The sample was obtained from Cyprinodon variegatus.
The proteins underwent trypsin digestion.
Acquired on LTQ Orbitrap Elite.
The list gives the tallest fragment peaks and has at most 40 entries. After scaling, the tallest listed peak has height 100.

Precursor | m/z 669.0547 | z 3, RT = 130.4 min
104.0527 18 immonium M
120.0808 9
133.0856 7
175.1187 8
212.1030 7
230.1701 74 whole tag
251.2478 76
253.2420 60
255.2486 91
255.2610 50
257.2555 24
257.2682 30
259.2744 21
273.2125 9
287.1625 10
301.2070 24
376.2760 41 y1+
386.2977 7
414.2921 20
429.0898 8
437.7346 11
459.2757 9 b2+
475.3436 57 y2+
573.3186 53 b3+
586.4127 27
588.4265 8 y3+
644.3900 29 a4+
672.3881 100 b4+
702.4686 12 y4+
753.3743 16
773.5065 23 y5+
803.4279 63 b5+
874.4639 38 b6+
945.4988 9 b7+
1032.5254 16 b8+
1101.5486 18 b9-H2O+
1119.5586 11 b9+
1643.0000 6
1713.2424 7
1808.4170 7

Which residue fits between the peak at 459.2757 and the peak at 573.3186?
A residue mass of 114.0429, that of asparagine (N), matches the observed gap of 114.0429.

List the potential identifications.
(tmt)-TQNVMAASSIANIVK(tmt) (firm)

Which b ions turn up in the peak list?
b2, b3, b4, b5, b6, b7, b8 and b9.

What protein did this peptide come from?
T-complex protein 1 subunit alpha (A0A3Q2FD16), residues 22 to 36.

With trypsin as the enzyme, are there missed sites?
None present.